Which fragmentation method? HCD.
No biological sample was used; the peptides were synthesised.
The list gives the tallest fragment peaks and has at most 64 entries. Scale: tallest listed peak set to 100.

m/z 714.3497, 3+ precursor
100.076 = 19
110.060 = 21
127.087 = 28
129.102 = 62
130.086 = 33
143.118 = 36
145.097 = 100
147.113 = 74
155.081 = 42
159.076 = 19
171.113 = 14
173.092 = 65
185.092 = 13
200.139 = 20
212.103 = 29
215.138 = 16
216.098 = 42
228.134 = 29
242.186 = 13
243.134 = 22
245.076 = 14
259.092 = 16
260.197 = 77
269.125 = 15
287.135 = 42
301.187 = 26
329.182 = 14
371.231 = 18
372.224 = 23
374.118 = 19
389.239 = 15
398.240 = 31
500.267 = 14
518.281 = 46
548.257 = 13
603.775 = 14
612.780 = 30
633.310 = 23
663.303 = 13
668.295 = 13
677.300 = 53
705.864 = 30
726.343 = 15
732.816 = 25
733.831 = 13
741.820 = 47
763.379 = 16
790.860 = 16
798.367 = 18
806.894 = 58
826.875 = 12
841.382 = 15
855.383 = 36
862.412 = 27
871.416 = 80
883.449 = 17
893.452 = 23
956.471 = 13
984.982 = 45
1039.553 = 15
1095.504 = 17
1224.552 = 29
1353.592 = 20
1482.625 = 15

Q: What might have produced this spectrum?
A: ATGGIESDEEIRHLDEEIK - 99%

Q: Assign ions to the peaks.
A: 147.113 y1 +K | 260.197 y2 +I | 389.239 y3 +E | 518.281 y4 +E | 633.310 y5 +D | 883.449 y7 +HL | 1039.553 y8 +R | 705.864 y11^2+ +EEI | 763.379 y12^2+ +D | 806.894 y13^2+ +S | 871.416 y14^2+ +E | 956.471 y16^2+ +GI | 984.982 y17^2+ +G | 173.092 b2 +AT | 287.135 b4 +GG | 129.102 y1-H2O | 130.086 y1-NH3 | 242.186 y2-H2O | 371.231 y3-H2O | 500.267 y4-H2O | 862.412 y14-H2O^2+ | 155.081 b2-H2O | 212.103 b3-H2O | 269.125 b4-H2O | 145.097 a2 | 143.118 int GI-CO | 159.076 int TG | 171.113 int GI | 215.138 int IE-CO | 216.098 int TGG | 228.134 int GGI | 243.134 int IE | 245.076 int DE | 259.092 int EE | 329.182 int TGGI | 374.118 int DEE

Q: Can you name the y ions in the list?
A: y1, y2, y3, y4, y5, y7, y8, y11, y12, y13, y14, y16 and y17.

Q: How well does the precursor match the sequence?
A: Error -0.5 ppm vs. calculated m/z 714.3501.

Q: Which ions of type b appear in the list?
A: b2 and b4.

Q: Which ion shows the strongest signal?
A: For m/z 145.097, the assignment is a2: the first 2 residues (AT), charge 1+, minus CO.